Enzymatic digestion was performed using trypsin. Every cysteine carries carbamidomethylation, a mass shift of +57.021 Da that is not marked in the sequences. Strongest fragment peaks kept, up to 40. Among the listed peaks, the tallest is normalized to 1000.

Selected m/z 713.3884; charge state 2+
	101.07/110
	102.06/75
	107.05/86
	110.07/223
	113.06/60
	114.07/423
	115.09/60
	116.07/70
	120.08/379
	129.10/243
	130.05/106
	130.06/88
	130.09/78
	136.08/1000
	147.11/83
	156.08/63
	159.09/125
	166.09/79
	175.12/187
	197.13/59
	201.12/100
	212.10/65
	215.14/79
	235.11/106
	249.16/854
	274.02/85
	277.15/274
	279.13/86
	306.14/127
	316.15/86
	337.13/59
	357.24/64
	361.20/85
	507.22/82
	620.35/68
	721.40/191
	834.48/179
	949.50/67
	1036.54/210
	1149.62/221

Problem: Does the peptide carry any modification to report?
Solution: None to report.

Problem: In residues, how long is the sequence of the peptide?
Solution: Residues: 13.

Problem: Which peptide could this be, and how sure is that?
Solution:
* YILSDITAFGGIR - 99%

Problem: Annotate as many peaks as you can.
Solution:
- imm. F, 120.08
- imm. Y, 136.08
- y1, 175.12
- internal IT-H2O, 197.13
- internal LS, 201.12
- internal IT, 215.14
- a2, 249.16
- b2, 277.15
- internal LSD, 316.15
- y6, 620.35
- y7, 721.40
- y8, 834.48
- y9, 949.50
- y10, 1036.54
- y11, 1149.62